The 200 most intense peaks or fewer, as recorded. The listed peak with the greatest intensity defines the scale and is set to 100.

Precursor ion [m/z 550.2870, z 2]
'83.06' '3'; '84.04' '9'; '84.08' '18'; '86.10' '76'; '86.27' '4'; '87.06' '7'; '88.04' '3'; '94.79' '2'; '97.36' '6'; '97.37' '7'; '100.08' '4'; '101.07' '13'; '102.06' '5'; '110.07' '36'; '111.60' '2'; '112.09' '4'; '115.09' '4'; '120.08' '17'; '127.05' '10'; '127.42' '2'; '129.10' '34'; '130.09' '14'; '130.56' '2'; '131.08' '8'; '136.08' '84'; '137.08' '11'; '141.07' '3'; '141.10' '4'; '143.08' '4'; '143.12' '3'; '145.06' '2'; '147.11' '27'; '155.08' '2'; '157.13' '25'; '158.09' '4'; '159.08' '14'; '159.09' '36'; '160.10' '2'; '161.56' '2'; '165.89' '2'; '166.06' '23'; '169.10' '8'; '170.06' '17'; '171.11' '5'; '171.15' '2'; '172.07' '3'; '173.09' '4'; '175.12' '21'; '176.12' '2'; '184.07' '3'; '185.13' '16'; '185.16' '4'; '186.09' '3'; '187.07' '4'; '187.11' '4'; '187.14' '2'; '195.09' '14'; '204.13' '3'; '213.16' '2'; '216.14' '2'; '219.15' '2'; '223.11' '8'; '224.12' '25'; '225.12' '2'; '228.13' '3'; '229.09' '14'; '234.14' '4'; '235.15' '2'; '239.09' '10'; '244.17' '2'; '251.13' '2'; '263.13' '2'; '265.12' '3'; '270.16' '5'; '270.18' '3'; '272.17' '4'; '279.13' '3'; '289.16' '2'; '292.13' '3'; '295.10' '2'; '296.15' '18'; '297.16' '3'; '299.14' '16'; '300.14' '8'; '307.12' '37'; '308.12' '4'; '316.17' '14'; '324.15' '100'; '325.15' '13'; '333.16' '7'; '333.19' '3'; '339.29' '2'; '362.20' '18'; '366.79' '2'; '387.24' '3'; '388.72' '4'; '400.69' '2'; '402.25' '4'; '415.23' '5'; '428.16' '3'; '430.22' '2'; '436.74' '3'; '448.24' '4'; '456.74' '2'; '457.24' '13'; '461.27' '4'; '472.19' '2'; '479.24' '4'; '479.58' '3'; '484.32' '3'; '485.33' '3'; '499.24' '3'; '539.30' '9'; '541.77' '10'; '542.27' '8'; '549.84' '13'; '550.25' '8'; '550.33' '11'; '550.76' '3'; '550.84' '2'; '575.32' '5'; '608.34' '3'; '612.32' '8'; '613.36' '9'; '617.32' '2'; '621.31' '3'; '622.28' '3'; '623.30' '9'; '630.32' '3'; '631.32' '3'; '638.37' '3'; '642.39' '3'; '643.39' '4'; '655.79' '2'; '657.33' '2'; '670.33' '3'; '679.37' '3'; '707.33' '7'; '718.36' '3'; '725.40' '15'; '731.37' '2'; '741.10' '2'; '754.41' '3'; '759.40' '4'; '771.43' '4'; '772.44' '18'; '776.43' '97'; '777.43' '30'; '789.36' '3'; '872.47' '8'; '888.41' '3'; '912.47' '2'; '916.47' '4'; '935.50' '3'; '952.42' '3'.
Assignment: WHPAFVNTK
Match probability: 99%
Chemical formula: C53H74N14O12 | Matched intensity: 39% | Bonds covered: 7 of 8 | Protein's organism: Paracoccus denitrificans | Order taken from the database: N7-T8
Peak annotations: y1 = 147.11, y3 = 362.20, y4 = 461.27, y5 = 608.34, y6 = 679.37, y7 = 776.43, y7²⁺ = 388.72, y8²⁺ = 457.24, b2 = 324.15, y1-H2O = 129.10, y1-NH3 = 130.09, y7-NH3 = 759.40, y8-H2O²⁺ = 448.24, a2 = 296.15, p-NH3²⁺ = 541.77, int(PAF) = 316.17, int(PAFV) = 415.23, int(PAFVNT) = 630.32, Imm-K-NH3 = 84.08, Imm-N = 87.06, Imm-H = 110.07, Imm-F = 120.08, Imm-W = 159.09, Imm-W 13C = 160.10, a2 13C = 297.16, b2 13C = 325.15, p-NH3²⁺ 13C = 542.27, int(PAFVNT) 13C = 631.32, y7 13C = 777.43

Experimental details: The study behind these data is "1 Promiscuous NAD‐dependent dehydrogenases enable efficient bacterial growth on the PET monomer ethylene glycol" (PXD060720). The sample was obtained from Paracoccus denitrificans SD1. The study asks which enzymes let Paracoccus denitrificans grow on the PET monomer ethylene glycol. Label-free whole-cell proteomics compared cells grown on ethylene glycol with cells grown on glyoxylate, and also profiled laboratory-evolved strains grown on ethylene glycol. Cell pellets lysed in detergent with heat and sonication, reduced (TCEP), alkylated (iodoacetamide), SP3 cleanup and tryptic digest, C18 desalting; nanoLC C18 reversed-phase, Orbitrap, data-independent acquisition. Recorded for this sample: material: cells. Protease: trypsin. Recorded with HCD fragmentation (instrument: Orbitrap Exploris 480).